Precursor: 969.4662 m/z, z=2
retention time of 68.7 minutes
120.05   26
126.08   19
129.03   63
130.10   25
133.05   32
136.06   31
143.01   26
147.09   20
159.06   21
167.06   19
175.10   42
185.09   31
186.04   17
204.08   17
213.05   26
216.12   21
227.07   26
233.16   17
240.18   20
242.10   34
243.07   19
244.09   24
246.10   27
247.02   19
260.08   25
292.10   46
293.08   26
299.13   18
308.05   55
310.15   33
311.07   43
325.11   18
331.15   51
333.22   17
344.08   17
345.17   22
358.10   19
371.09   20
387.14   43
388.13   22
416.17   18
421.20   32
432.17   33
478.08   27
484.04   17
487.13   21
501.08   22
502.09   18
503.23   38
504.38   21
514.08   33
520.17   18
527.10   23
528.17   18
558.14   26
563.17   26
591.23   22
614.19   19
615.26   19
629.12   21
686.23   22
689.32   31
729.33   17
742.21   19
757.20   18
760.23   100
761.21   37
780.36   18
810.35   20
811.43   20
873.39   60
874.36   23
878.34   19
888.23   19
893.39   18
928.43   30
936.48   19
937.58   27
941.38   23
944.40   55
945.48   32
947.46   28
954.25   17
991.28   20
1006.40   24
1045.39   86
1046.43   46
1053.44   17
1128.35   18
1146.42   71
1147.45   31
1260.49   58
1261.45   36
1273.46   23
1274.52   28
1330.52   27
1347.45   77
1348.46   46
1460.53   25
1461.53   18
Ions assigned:
y6: 760.23
y9: 1045.39
y12: 1347.45
y10: 1146.42
y7: 873.39
y11: 1260.49
y8: 944.40
b3: 331.15
y12+i: 1348.46
y9+i: 1046.43
y1: 175.10
y4: 503.23
y6+i: 761.21
y11+i: 1261.45
y3: 432.17
y8+i: 945.48
y5: 689.32
y10+i: 1147.45
y12-NH3: 1330.52
b4: 478.08
y2: 246.10
a5: 563.17
a2: 143.01
y13: 1460.53
y7+i: 874.36
b5: 591.23
imm. W: 159.06
y6-H2O: 742.21
b8: 893.39
y13+i: 1461.53
Leading candidate: AVC[Carbamidomethyl]M[Oxidation]LSNTTAIAE[Carbamidomethyl]AWAR, fairly confident
PTMs: carbamidomethylation on C3, oxidation on M4 and carbamidomethylation on E13; Chemical formula: C81H132N24O27S2; Precursor mass error: +2.2 ppm; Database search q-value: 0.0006; Residues the ladder does not order: A1-C3

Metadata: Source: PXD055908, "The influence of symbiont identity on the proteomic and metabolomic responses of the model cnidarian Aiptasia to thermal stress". Source organism: Exaiptasia diaphana. Sample conditions: material: host tissue fraction (symbionts removed). Protein digestion was performed with trypsin. Instrument used: Orbitrap Fusion Lumos. Fragmentation used: HCD. Low-resolution MS/MS; allow 0.5 m/z on fragment masses.